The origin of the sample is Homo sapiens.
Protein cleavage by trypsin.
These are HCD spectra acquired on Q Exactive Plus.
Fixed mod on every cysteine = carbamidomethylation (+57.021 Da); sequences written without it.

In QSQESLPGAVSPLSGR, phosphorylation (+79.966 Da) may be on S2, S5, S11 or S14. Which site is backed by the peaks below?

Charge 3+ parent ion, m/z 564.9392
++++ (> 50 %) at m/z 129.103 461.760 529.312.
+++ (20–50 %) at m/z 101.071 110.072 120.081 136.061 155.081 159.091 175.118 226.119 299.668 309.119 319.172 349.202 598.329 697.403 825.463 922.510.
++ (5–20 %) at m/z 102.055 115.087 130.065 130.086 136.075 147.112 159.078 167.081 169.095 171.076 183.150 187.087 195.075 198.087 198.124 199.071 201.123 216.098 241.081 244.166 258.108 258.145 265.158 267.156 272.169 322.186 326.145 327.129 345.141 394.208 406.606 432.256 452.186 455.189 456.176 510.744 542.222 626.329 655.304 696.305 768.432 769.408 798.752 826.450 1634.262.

Compatible with y(5) 2+ at 265.158, y(3) at 319.172 and y(5) at 529.312: S11. Not compatible: S14. Judged by y(10) 2+ at 510.744 and y(6) at 696.305, the fit is to S11 and not to S5. Ion evidence (b(2) at 216.098, y(10) 2+ at 510.744 and y(6) at 696.305) fits S11, not S2. QSQESLPGAVS[+79.9663]PLSGR, modified at S11.

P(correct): 99%
Identified fragments:
| m/z | ion |
|---|---|
| 175.118 | y(1) |
| 319.172 | y(3) |
| 432.256 | y(4) |
| 529.312 | y(5) |
| 265.158 | y(5) 2+ |
| 696.305 | y(6) |
| 510.744 | y(10) 2+ |
| 216.098 | b(2) |
| 598.329 | y(6)-H3PO4 |
| 299.668 | y(6)-H3PO4 2+ |
| 697.403 | y(7)-H3PO4 |
| 349.202 | y(7)-H3PO4 2+ |
| 768.432 | y(8)-H3PO4 |
| 825.463 | y(9)-H3PO4 |
| 922.510 | y(10)-H3PO4 |
| 461.760 | y(10)-H3PO4 2+ |
| 198.087 | b(2)-H2O |
| 199.071 | b(2)-NH3 |
| 326.145 | b(3)-H2O |
| 327.129 | b(3)-NH3 |
| 455.189 | b(4)-H2O |
| 456.176 | b(4)-NH3 |
| 542.222 | b(5)-H2O |
| 655.304 | b(6)-H2O |
| 101.071 | a(1) |
| 155.081 | int PG |
| 201.123 | int SL |
| 226.119 | int PGA |
| 258.108 | int QE |
| 258.145 | int LSG |
| 345.141 | int SQE |
| 102.055 | imm E |